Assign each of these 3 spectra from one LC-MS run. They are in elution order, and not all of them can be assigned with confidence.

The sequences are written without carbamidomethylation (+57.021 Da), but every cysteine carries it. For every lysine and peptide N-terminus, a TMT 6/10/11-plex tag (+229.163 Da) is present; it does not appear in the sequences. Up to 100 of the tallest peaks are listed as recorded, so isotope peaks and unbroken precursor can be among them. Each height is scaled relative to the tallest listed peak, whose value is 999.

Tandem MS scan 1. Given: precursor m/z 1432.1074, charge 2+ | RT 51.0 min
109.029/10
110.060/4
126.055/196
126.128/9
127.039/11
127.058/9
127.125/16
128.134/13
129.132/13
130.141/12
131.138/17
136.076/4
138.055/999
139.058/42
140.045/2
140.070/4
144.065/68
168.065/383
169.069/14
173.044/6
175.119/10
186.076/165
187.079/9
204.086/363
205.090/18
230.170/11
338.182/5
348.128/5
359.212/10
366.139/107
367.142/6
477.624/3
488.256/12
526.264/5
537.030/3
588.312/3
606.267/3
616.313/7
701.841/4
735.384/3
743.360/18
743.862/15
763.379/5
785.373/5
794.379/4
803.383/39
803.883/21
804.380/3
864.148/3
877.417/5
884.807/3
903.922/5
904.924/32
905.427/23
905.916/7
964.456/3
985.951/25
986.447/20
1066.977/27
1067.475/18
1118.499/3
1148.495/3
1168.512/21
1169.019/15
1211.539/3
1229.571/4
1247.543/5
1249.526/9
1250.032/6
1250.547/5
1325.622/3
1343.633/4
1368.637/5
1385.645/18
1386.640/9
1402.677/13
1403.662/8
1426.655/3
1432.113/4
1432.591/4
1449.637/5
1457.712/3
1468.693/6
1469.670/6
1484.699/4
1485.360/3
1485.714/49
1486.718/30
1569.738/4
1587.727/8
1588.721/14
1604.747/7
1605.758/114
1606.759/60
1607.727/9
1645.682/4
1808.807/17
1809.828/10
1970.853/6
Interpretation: EEQFN[Glycan:HexNAc4Hex4]STYR (90%)
Mods: an N-glycan of composition HexNAc4Hex4 on N5
Calculated monoisotopic mass: 2862.2015 Da
Ions assigned:
tag reporter	126.128
tag reporter	127.125
tag reporter	128.134
tag reporter	129.132
tag reporter	130.141
tag reporter	131.138
HexNAc fragment oxonium	138.055
HexNAc fragment oxonium iso1	139.058
HexNAc fragment oxonium	144.065
HexNAc-2H2O oxonium	168.065
HexNAc-2H2O oxonium iso1	169.069
HexNAc-H2O oxonium	186.076
HexNAc-H2O oxonium iso1	187.079
HexNAc oxonium	204.086
HexNAc oxonium iso1	205.090
whole tag	230.170
b1	359.212
HexHexNAc oxonium	366.139
HexHexNAc oxonium iso1	367.142
b2	488.256
Y1++	803.383
Y1++ iso1	803.883
Y1++ iso2	804.380
Y2++	904.924
Y2++ iso1	905.427
Y3++	985.951
Y3++ iso1	986.447
Y4++	1066.977
Y4++ iso1	1067.475
Y0	1402.677
precursor++	1432.113
Y1	1605.758
Y1 iso1	1606.759
Y2	1808.807

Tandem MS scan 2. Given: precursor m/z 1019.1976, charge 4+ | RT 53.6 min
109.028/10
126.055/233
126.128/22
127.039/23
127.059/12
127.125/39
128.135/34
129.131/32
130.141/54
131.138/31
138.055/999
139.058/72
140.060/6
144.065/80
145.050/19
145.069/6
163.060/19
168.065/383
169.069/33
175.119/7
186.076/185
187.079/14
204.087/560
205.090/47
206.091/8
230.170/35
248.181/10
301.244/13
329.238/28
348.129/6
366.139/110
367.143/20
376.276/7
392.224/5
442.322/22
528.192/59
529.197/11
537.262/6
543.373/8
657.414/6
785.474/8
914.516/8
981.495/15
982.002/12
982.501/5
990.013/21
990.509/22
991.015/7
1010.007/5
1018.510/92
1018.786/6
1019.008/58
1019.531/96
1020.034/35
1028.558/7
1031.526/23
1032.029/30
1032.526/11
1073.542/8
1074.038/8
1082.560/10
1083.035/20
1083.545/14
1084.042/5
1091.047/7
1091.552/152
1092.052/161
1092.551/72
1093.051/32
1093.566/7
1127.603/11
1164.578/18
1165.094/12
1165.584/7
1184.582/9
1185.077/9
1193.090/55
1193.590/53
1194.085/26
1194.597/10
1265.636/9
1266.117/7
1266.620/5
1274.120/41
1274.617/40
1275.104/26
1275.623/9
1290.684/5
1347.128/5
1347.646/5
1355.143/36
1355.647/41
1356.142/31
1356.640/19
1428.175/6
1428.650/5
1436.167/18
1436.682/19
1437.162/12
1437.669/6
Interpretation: no reliable match

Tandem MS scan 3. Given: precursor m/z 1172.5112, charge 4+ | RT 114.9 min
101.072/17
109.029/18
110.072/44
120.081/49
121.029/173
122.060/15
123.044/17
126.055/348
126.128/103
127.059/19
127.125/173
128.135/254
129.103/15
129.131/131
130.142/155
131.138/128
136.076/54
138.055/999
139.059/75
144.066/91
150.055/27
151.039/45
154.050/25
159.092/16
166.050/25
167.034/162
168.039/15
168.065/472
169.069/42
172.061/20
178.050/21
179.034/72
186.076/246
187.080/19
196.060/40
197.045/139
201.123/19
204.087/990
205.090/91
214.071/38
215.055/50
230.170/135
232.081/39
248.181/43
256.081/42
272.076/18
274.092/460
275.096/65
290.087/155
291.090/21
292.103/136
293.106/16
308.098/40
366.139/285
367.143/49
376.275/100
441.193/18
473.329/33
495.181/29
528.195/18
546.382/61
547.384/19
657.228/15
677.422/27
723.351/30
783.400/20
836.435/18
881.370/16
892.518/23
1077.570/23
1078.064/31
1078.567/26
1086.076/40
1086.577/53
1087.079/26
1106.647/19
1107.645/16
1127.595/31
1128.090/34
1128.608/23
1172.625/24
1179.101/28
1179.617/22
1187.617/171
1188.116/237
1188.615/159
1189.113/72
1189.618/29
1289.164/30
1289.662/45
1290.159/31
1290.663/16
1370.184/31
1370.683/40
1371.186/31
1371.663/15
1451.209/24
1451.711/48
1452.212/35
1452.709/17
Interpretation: SNYELNDTLSQMGIK plus an N-glycan near 2515 Da; its composition is open, taking the precursor as the M+1 isotope peak (90%)
Ions assigned:
Q immonium	101.072
tag reporter	126.128
tag reporter	127.125
tag reporter	128.135
tag reporter	129.131
tag reporter	130.142
tag reporter	131.138
Y immonium	136.076
HexNAc fragment oxonium	138.055
HexNAc fragment oxonium iso1	139.059
HexNAc fragment oxonium	144.066
HexNAc-2H2O oxonium	168.065
HexNAc-2H2O oxonium iso1	169.069
HexNAc-H2O oxonium	186.076
HexNAc-H2O oxonium iso1	187.080
int. LS	201.123
HexNAc oxonium	204.087
HexNAc oxonium iso1	205.090
whole tag	230.170
HexHexNAc oxonium	366.139
HexHexNAc oxonium iso1	367.143
y1	376.275
Hex2HexNAc oxonium	528.195
y3	546.382
y3 iso1	547.384
y4	677.422
b4	723.351
b5	836.435
y6	892.518
Y0++	1086.076
Y0++ iso1	1086.577
Y0++ iso2	1087.079
y8	1106.647
y8 iso1	1107.645
Y1++	1187.617
Y1++ iso1	1188.116
Y1++ iso2	1188.615
Y1++ iso3	1189.113
Y2++	1289.164
Y2++ iso1	1289.662
Y2++ iso2	1290.159
Y2++ iso3	1290.663
Y3++	1370.184
Y3++ iso1	1370.683
Y3++ iso2	1371.186
Y4++	1451.209
Y4++ iso1	1451.711
Y4++ iso2	1452.212
Y4++ iso3	1452.709

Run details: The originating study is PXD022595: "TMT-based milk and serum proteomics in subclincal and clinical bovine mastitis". Sample from Bos taurus. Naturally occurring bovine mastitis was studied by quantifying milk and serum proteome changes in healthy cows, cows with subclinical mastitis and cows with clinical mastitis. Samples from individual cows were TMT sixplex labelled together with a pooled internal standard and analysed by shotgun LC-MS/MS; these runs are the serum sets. Recorded for this sample: material: serum. Proteins were cut into peptides with trypsin. Spectra were acquired on Q Exactive.